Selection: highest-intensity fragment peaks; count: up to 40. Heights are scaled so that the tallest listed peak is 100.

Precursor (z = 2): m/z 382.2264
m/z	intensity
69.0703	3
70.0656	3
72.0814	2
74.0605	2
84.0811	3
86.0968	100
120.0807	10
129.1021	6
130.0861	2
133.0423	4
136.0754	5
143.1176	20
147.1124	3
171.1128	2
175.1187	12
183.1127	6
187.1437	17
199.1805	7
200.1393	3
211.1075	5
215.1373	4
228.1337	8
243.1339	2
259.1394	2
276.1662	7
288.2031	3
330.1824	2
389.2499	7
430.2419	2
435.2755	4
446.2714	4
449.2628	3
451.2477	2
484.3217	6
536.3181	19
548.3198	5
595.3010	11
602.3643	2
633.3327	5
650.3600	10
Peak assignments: Imm-T 74.06, Imm-L/I 86.10, Imm-F 120.08, a2 143.12, b2 171.11, y1 175.12, LT-CO internal 187.14, LT internal 215.14, y2-NH3 259.14, y2 276.17, y3 389.25, y4 446.27, y6-NH3 633.33, y6 650.36
Peptide call: LGFGLTR (prob. 99%)
PTMs: none | Molecular formula: C35H58N10O9 | Calculated mass: 762.4388 Da | Matched intensity: 63% | Cleavages seen: 6 of 6 | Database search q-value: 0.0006 | Protein: Uncharacterized protein (103316396, A0A7M7H4R3) | Residues: 113-119 | Residues the ladder does not order: none

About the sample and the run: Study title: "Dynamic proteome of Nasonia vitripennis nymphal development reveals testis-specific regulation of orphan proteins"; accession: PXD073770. The origin of the sample is Nasonia vitripennis. The digesting enzyme was trypsin. Acquisition was done on Q Exactive HF.